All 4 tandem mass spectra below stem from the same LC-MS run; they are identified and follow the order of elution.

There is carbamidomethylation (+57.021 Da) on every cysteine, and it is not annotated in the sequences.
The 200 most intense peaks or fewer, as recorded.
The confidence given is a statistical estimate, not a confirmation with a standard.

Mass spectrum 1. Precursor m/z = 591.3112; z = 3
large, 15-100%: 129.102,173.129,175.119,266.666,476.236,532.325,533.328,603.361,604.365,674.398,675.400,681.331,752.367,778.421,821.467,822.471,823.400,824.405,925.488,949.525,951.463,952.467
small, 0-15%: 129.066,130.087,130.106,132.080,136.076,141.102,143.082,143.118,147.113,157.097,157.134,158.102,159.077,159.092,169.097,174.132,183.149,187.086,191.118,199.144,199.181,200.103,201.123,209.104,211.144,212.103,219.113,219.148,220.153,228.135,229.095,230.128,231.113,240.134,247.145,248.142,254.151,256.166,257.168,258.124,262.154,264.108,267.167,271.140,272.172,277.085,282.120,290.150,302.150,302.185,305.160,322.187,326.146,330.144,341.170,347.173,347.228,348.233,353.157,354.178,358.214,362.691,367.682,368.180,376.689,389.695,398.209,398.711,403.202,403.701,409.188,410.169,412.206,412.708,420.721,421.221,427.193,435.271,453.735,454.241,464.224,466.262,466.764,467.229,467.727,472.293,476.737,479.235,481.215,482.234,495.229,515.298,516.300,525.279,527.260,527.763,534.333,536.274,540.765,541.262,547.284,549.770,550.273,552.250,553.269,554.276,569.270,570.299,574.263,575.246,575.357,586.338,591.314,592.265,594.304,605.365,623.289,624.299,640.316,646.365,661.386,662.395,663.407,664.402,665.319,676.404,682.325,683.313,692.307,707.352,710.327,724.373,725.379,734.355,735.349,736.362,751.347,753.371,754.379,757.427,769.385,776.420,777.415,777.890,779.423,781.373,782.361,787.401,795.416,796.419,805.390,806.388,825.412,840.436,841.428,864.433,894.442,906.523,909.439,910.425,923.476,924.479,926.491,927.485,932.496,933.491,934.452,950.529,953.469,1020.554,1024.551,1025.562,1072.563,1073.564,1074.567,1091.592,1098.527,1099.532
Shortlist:
#1 SLGSHAQAAQFAAPIFR | confident, 99%
Assignments: AP-CO internal (141.102), AA internal (143.082), AP internal (169.097), a2 (173.129), a2 isotope (174.132), y1 (175.119), PI-CO internal (183.149), FA-CO internal (191.118), AQ internal (200.103), b2 (201.123), HA internal (209.104), PI internal (211.144), FA internal (219.113), b3-H2O (240.134), GSH-H2O internal (264.108), y4++ (266.666), y4++ isotope (267.167), AQA internal (271.140), GSH internal (282.120), FAA internal (290.150), y5++ (302.185), y2-NH3 (305.160), y2 (322.187), b7++ (341.170), AQF internal (347.173), GSHA internal (353.157), PIF internal (358.214), b8-H2O++ (367.682), b8-H2O++ isotope (368.180), b8++ (376.689), b9-H2O++ (403.202), b9-H2O++ isotope (403.701), b9++ (412.206), b9++ isotope (412.708), y3 (435.271), a5 (454.241), b5-H2O (464.224), b10-H2O++ (467.229), b10-NH3++ (467.727), b10++ (476.236), b10++ isotope (476.737), b5 (482.234), y4-NH3 (515.298), y4-NH3 isotope (516.300), a6 (525.279), y4 (532.325), y4 isotope (533.328), y4 2nd isotope (534.333), b11-H2O++ (540.765), b11-H2O++ isotope (541.262), b11++ (549.770), b11++ isotope (550.273), b6 (553.269), b6 isotope (554.276), y5-NH3 (586.338), precursor+++ (591.314), y5 (603.361), y5 isotope (604.365), y5 2nd isotope (605.365), y6 (674.398), y6 isotope (675.400), y6 2nd isotope (676.404), b7 (681.331), a8 (724.373), a8 isotope (725.379), b8-H2O (734.355), b8 (752.367), b8 isotope (753.371), b8 2nd isotope (754.379), y15-NH3++ (777.890), a9 (795.416), a9 isotope (796.419), b9-H2O (805.390), b9-H2O isotope (806.388), y7 (821.467), y7 isotope (822.471), b9 (823.400), b9 isotope (824.405), b9 2nd isotope (825.412), y8-NH3 (932.496), y8-NH3 isotope (933.491), y8 (949.525), y8 isotope (950.529), b10 (951.463), b10 isotope (952.467), b10 2nd isotope (953.469), y9 (1020.554), y10 (1091.592), b11 (1098.527), b11 isotope (1099.532)

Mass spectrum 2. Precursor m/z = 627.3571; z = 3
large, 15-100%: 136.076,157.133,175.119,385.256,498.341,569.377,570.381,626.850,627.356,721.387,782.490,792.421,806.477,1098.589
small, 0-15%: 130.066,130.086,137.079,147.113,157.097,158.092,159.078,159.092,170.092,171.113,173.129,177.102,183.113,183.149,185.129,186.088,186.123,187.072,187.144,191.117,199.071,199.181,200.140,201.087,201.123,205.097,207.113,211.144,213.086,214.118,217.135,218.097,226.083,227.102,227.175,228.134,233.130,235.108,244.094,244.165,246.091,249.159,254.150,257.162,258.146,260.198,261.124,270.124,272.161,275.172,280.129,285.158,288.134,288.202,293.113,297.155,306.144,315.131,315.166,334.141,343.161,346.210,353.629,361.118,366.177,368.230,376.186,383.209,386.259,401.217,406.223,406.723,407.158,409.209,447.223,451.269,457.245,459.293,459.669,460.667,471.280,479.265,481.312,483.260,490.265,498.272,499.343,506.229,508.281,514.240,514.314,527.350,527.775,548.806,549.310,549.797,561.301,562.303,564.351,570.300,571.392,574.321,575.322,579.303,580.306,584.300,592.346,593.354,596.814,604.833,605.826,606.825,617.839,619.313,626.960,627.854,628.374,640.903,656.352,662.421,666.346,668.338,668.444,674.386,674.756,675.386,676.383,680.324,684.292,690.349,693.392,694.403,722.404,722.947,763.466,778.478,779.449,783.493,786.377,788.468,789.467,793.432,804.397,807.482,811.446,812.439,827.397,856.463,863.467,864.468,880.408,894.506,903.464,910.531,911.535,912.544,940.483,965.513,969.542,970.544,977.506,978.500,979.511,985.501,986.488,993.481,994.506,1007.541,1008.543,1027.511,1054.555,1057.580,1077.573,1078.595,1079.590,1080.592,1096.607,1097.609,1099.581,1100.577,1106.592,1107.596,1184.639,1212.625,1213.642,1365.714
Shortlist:
#1 LLDHLTLYENVALPLR | confident, 99%
Assignments: Imm-Y (136.076), Imm-Y isotope (137.079), AL-CO internal (157.133), y1-NH3 (158.092), VA internal (171.113), y1 (175.119), LP-CO internal (183.149), AL internal (185.129), NV-CO internal (186.123), a2 (199.181), LP internal (211.144), NV internal (214.118), EN-H2O internal (226.083), b2 (227.175), EN internal (244.094), NVA internal (285.158), y2 (288.202), YE internal (293.113), ENV internal (343.161), LDH internal (366.177), y3-NH3 (368.230), y3 (385.256), y3 isotope (386.259), YEN internal (407.158), a4 (451.269), b4 (479.265), y4-NH3 (481.312), y4 (498.341), y4 isotope (499.343), b9++ (549.797), a5 (564.351), y5 (569.377), y5 isotope (570.381), b5 (592.346), b5 isotope (593.354), precursor+++ (627.356), b11++ (656.352), y6 (668.444), b6-H2O (675.386), b6 (693.392), a7 (778.478), y7 (782.490), y7 isotope (783.493), b7-H2O (788.468), b7-H2O isotope (789.467), b7 (806.477), b7 isotope (807.482), y8-NH3 (894.506), b8 (969.542), b8 isotope (970.544), b9 (1098.589), a10 (1184.639), b10 (1212.625), b12-NH3 (1365.714)

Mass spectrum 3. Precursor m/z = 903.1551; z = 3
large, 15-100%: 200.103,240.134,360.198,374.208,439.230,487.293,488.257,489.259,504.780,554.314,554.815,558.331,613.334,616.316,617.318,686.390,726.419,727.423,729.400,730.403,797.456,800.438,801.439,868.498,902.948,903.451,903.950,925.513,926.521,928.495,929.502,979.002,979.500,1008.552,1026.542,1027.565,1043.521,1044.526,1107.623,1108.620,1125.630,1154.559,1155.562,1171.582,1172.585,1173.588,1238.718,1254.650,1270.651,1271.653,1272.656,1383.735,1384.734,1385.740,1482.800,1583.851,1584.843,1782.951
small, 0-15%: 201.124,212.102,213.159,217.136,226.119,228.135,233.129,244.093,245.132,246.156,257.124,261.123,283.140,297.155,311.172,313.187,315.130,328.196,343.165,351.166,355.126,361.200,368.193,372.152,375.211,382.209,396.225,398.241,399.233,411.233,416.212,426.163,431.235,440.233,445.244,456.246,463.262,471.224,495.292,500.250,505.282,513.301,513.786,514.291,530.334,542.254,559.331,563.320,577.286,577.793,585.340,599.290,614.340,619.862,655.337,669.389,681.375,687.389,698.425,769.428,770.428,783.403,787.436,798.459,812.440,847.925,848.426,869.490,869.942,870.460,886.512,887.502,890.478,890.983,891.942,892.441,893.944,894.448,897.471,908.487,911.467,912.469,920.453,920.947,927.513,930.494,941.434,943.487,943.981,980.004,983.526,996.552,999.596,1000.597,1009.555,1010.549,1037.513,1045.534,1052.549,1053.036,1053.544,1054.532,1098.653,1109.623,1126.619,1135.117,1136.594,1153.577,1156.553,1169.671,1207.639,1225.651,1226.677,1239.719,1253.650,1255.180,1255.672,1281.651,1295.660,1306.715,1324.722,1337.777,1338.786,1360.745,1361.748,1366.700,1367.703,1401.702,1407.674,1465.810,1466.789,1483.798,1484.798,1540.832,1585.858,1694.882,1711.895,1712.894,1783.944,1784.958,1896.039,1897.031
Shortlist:
#1 AQPAAPYLLAQTVIVQDQALQGANAR | confident, 99%
Assignments: b2 (200.103), TV internal (201.124), VI internal (213.159), QP internal (226.119), VQ internal (228.135), PY-CO internal (233.129), PAA internal (240.134), QD internal (244.093), y2 (246.156), QGA internal (257.124), PY internal (261.123), b3 (297.155), LAQ internal (313.187), DQA internal (315.130), b4-NH3 (351.166), y3 (360.198), y3 isotope (361.200), b4 (368.193), QDQ internal (372.152), PYL internal (374.208), PYL internal isotope (375.211), a5 (411.233), y4 (431.235), b5 (439.230), b5 isotope (440.233), APYL internal (445.244), IVQD internal (456.246), PYLL internal (487.293), y5 (488.257), y5 isotope (489.259), PAAPY internal (500.250), PYLLA internal (558.331), PYLLA internal isotope (559.331), y11-H2O++ (577.286), y11-H2O++ isotope (577.793), y6-NH3 (599.290), PAAPYL internal (613.334), PAAPYL internal isotope (614.340), y6 (616.316), y6 isotope (617.318), PYLLAQ internal (686.390), PYLLAQ internal isotope (687.389), y7 (729.400), y7 isotope (730.403), y8 (800.438), y8 isotope (801.439), b9-NH3 (908.487), y9-NH3 (911.467), y9-NH3 isotope (912.469), b9 (925.513), b9 isotope (926.521), y9 (928.495), y9 isotope (929.502), b10 (996.552), y10 (1043.521), y10 isotope (1044.526), y10 2nd isotope (1045.534), y21++ (1135.117), y11-H2O (1153.577), y11-NH3 (1154.559), y11-NH3 isotope (1155.562), y11 (1171.582), y11 isotope (1172.585), y11 2nd isotope (1173.588), b12-H2O (1207.639), b12 (1225.651), y12 (1270.651), y12 isotope (1271.653), y12 2nd isotope (1272.656), b13-H2O (1306.715), b13 (1324.722), y13-NH3 (1366.700), y13-NH3 isotope (1367.703), y13 (1383.735), y13 isotope (1384.734), y13 2nd isotope (1385.740), y14 (1482.800), y14 isotope (1483.798), y14 2nd isotope (1484.798), y15 (1583.851), y15 isotope (1584.843), y15 2nd isotope (1585.858), y16-NH3 (1694.882), y16 (1711.895), y16 isotope (1712.894), y17 (1782.951), y17 isotope (1783.944), y17 2nd isotope (1784.958), y18 (1896.039), y18 isotope (1897.031)

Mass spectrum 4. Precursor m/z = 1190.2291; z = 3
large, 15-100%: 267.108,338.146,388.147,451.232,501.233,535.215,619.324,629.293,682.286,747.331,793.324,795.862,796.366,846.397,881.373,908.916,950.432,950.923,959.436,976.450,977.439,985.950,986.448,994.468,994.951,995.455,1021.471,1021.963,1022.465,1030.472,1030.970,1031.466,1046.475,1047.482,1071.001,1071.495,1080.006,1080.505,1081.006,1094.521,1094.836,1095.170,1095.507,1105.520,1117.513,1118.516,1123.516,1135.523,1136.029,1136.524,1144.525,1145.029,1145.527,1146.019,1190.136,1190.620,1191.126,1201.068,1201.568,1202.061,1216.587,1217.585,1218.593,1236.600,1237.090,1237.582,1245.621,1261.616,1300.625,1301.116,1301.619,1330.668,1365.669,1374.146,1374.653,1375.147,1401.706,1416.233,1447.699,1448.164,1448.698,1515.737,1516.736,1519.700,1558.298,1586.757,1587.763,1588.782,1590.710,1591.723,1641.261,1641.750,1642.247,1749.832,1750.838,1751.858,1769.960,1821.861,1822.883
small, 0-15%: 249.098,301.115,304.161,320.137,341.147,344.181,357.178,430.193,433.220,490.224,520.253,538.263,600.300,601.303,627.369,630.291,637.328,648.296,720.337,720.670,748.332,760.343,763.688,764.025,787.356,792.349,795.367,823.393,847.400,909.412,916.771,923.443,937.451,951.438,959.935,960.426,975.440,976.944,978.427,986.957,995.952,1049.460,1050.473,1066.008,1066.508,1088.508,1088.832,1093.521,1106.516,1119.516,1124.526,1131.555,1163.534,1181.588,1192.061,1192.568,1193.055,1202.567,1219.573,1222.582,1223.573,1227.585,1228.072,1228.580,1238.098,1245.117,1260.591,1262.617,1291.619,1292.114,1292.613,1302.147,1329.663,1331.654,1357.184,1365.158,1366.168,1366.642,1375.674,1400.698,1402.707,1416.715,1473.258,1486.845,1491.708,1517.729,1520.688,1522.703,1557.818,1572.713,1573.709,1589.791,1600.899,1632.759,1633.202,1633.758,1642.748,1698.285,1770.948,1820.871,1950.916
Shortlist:
#1 EHALSVGENSVHGSDAPETAAVEIAQFFSGNEIVG | confident, 99%
Assignments: b2-H2O (249.098), b2 (267.108), GEN internal (301.115), b3-H2O (320.137), b3 (338.146), NEI internal (357.178), GENS internal (388.147), ENSV internal (430.193), b4-H2O (433.220), b4 (451.232), b5-H2O (520.253), b5 (538.263), b6-H2O (619.324), b6 (637.328), b15++ (760.343), b16-NH3++ (787.356), b16++ (795.862), b16++ isotope (796.366), b8 (823.393), b18++ (908.916), b18++ isotope (909.412), b9 (937.451), b19-H2O++ (950.432), b19++ (959.436), b19++ isotope (959.935), b20-H2O++ (985.950), b20-H2O++ isotope (986.448), b20-H2O++ 2nd isotope (986.957), b20++ (994.951), b20++ isotope (995.455), b20++ 2nd isotope (995.952), b21-H2O++ (1021.471), b21++ (1030.472), b21++ isotope (1030.970), b21++ 2nd isotope (1031.466), b22-H2O++ (1071.001), b22-H2O++ isotope (1071.495), b22++ (1080.006), b22++ isotope (1080.505), b22++ 2nd isotope (1081.006), b11-H2O (1105.520), b11-H2O isotope (1106.516), b11 (1123.516), b11 isotope (1124.526), b23-H2O++ (1135.523), b23-H2O++ isotope (1136.029), b23-H2O++ 2nd isotope (1136.524), b23++ (1144.525), b23++ isotope (1145.029), b23++ 2nd isotope (1145.527), b23++ 3rd isotope (1146.019), b24-H2O++ (1192.061), b24-H2O++ isotope (1192.568), b24++ (1201.068), b24++ isotope (1201.568), b24++ 2nd isotope (1202.061), b24++ 3rd isotope (1202.567), b25-H2O++ (1227.585), b25-NH3++ (1228.072), b25-NH3++ isotope (1228.580), b25++ (1236.600), b12 (1260.591), b26-H2O++ (1291.619), b26-H2O++ isotope (1292.114), b26-H2O++ 2nd isotope (1292.613), b26++ (1300.625), b26++ isotope (1301.116), b26++ 2nd isotope (1301.619), b27-H2O++ (1365.158), b27-H2O++ isotope (1365.669), b27-H2O++ 2nd isotope (1366.168), b27++ (1374.146), b27++ isotope (1374.653), b27++ 2nd isotope (1375.147), b28++ (1447.699), b15 (1519.700), b16-H2O (1572.713), b16-H2O isotope (1573.709), b16 (1590.710), b16 isotope (1591.723), b32-NH3++ (1632.759), b32++ (1641.261), b32++ isotope (1641.750), b32++ 2nd isotope (1642.247), b32++ 3rd isotope (1642.748)

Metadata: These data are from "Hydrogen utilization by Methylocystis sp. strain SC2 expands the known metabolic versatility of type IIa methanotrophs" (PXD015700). The sample material stems from Methylocystis hydrogenophila. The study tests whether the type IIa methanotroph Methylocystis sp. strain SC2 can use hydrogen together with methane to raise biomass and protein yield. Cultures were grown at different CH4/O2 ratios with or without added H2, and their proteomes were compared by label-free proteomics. Experimental condition: strain: SC2; material: cells. Digest: trypsin. The experiment used Q Exactive as its mass spectrometer.